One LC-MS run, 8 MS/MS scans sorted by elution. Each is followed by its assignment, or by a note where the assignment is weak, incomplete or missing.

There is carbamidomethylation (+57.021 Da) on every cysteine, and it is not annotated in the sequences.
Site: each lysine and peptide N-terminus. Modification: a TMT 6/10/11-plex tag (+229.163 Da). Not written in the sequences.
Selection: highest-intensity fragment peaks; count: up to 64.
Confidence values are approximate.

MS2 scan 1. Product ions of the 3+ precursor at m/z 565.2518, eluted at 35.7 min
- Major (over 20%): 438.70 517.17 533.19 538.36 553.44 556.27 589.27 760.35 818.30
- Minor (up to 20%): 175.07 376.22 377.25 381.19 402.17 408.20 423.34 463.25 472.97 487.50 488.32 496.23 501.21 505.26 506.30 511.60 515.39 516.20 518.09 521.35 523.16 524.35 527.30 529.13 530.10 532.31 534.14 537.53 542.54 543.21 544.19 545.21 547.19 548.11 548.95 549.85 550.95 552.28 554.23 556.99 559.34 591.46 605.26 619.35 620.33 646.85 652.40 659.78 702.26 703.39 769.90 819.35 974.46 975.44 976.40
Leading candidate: no confident match
Observed mass: 1692.734 Da

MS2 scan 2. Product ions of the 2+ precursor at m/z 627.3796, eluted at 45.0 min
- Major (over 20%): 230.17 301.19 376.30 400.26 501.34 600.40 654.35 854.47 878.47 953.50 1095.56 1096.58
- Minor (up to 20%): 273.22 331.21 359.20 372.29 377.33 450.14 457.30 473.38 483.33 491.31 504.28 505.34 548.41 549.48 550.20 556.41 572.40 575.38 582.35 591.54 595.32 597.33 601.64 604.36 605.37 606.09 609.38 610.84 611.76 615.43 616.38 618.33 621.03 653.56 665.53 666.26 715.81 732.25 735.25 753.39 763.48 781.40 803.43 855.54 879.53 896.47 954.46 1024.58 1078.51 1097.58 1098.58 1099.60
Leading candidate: no reliable match
Observed mass: 1252.745 Da

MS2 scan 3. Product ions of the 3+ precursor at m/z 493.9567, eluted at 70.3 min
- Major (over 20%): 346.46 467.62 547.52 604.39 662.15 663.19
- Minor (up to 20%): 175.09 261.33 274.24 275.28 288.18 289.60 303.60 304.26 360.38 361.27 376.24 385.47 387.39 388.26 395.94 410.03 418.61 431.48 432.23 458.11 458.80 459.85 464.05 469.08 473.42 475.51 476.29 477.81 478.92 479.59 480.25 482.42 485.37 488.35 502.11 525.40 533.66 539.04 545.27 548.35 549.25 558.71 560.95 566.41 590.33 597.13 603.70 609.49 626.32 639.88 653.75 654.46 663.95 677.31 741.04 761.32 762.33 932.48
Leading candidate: MKQSCVLR
Confidence in the match: medium
Alternatives: -
Observed mass: 1478.848 Da
Peak assignments: 467.62: b4(2+), 547.52: b5(2+), 653.75: b7(2+), 488.35: prec-H2O(3+), 175.09: y1, 762.33: y6, 387.39: y3, 274.24: y4(2+)

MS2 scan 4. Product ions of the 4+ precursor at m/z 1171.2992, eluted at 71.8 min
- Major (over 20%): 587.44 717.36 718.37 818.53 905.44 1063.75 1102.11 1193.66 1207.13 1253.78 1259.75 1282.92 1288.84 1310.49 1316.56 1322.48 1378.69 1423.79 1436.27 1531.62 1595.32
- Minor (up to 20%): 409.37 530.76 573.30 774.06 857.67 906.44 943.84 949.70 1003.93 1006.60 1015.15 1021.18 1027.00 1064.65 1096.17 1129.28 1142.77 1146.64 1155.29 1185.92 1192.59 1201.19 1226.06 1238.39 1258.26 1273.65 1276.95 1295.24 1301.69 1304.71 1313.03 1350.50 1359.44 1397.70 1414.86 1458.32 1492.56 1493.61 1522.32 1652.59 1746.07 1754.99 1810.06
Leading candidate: unknown
Observed mass: 4681.168 Da

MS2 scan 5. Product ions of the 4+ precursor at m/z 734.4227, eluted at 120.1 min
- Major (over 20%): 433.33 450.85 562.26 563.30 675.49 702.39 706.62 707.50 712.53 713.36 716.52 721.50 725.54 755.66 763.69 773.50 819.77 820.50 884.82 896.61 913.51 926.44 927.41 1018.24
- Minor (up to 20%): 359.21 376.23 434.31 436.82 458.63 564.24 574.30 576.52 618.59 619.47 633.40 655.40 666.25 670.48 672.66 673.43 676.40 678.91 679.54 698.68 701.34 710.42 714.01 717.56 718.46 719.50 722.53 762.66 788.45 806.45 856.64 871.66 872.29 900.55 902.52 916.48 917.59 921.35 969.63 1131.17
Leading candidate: unassigned
Observed mass: 2933.662 Da

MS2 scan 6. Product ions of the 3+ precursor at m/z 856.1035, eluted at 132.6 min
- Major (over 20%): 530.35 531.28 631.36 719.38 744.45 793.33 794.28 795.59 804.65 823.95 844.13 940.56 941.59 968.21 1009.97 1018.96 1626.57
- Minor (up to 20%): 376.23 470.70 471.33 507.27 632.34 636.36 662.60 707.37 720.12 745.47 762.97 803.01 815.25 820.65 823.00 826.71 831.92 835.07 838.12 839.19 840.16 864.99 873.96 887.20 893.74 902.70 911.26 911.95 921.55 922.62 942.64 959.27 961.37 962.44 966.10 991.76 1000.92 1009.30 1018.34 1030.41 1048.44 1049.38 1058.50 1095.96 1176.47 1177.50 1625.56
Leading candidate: unassigned
Observed mass: 2565.289 Da

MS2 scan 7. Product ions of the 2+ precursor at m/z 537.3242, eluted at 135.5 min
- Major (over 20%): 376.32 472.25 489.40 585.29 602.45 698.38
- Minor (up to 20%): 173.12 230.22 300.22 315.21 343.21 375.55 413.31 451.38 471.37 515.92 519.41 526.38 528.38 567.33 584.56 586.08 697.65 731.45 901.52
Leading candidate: unidentified
Observed mass: 1072.634 Da

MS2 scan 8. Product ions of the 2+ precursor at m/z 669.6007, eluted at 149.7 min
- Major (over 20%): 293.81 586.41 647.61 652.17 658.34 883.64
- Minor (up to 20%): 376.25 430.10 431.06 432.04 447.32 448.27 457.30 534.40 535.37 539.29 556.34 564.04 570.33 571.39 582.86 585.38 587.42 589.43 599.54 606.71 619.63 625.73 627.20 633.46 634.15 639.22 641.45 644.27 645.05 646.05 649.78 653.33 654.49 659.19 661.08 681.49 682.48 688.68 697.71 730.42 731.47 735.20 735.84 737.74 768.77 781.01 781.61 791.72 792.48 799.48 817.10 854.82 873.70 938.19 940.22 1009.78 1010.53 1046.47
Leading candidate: unknown
Observed mass: 1337.187 Da

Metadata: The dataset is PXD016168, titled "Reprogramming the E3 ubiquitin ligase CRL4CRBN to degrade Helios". The sample was sourced from Homo sapiens. Conditions of this sample: run type: fraction series; strain: Jurkat; material: cells; health: T-cell acute lymphoblastic leukemia cell line; time: 4 hours; tmt channels: vehicle (DMSO) x3, ALV1 1 µM, ALV2 1 µM; fraction: 1. The peptides come from proteins digested with trypsin. Peptides were fragmented with CID and the spectra were recorded on Orbitrap Fusion Lumos. Fragment masses are of low resolution, good to about 0.5 m/z.